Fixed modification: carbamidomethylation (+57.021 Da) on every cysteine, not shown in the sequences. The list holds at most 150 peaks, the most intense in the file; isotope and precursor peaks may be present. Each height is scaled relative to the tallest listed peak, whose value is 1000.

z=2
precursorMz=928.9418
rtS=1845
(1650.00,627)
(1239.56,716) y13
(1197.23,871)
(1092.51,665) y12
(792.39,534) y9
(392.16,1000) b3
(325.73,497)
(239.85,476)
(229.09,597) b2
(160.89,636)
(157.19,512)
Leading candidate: NNYIIFGQDTAGSGQSGK
Assignment confidence: 0.90
Calculated monoisotopic mass: 1855.8701 Da; Precursor mass error: -0.5 ppm; Intensity explained: 49%; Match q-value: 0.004

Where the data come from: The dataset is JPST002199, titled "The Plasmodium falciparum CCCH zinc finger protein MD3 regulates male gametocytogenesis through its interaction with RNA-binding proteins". Recorded for this sample: organism: Plasmodium falciparum. The peptides result from digestion with trypsin. The peptide ions were fragmented by HCD.